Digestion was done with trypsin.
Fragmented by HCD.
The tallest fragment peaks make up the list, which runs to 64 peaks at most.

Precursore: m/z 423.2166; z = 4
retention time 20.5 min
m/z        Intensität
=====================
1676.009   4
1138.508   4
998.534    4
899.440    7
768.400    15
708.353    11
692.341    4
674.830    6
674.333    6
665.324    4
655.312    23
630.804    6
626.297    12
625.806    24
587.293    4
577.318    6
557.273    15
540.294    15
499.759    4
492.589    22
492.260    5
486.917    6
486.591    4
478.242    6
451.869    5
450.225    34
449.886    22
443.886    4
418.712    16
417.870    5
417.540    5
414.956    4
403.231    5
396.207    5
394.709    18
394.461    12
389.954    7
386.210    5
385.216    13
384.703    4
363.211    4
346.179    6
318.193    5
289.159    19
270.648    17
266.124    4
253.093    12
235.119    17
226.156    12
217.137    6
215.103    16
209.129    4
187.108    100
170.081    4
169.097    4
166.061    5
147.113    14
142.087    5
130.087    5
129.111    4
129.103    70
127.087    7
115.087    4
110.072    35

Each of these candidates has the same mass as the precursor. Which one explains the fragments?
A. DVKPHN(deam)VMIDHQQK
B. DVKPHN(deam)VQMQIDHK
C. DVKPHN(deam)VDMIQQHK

A, DVKPHN(deam)VMIDHQQK. The number of matched b and y ions is 22 for A, 15 for B and 17 for C.

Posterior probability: 0.99
What each peak is:
ion	m/z
immonium H	110.072
y1-H2O	129.103
y1-NH3	130.087
y1	147.113
a2	187.108
b2	215.103
int KP	226.156
int PH	235.119
int HN(deam)	253.093
int HQ	266.124
y4 2+	270.648
b5 2+	289.159
y6 2+	384.703
y3-NH3	386.210
y13 4+	394.461
y13 4+ isotope	394.709
b7 2+	396.207
y3	403.231
y10 3+	417.540
parent-H2O 4+	418.712
y11 3+	449.886
y7 2+	450.225
int KPHN(deam)	478.242
y12 3+	492.589
y8 2+	499.759
y4	540.294
y9 2+	557.273
b5	577.318
y10 2+	625.806
y5	655.312
y11-H2O 2+	665.324
y11 2+	674.333
y11 2+ isotope	674.830
b6	692.341
b12 2+	708.353
y6	768.400
y7	899.440